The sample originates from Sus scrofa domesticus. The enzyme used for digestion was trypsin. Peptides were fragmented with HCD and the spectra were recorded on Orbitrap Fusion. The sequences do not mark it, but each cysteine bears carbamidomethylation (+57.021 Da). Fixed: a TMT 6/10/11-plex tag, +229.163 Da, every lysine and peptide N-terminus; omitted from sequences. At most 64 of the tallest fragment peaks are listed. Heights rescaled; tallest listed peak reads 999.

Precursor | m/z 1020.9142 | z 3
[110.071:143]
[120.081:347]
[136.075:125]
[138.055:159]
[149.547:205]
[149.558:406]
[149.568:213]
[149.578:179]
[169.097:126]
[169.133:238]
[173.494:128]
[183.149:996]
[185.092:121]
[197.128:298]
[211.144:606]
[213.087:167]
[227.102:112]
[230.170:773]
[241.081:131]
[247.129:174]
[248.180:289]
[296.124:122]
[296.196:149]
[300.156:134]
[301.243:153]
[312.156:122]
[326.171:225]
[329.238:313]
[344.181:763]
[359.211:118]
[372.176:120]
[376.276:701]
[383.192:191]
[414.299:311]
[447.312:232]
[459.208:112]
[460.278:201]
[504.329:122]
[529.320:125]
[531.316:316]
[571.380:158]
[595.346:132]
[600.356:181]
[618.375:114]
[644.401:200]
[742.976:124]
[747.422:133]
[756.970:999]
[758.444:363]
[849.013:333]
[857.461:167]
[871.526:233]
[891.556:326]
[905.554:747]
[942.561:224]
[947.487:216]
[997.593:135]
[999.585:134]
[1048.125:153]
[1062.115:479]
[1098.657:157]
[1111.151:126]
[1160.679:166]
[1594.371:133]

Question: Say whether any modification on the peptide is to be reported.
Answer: No, there is none to report.

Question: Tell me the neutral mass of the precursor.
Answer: A neutral mass of 3059.721 Da follows from (m/z − 1.00728) × 3.

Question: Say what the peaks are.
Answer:
  247.129 y(2) +ID
  344.181 y(3) +P
  459.208 y(4) +D
  329.238 b(1) +V
  460.278 b(2) +M
  531.316 b(3) +A
  644.401 b(4) +I
  758.444 b(5) +N
  871.526 b(6) +L
  942.561 b(7) +A
  999.585 b(8) +G
  1098.657 b(9) +V
  756.970 b(11)++ +GK
  849.013 b(13)++ +PS
  905.554 b(14)++ +L
  997.593 b(16)++ +PS
  1062.115 b(17)++ +E
  326.171 y(3)-H2O
  301.243 a(1)
  296.196 internal PVV
  300.156 internal ALD
  595.346 internal PVVALD
  230.170 tag ion

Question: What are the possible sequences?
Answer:
  VMAINLAGVGKPSLPSEPVVALDPID	0.99

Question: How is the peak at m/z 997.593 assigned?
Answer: The peak at m/z 997.593 belongs to b(16)++, i.e. the first 16 residues (VMAINLAGVGKPSLPS), charge 2+.

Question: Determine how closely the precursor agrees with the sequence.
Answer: With a calculated m/z of 1020.9188, the error comes to -4.5 ppm.

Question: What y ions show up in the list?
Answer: y2, y3 and y4.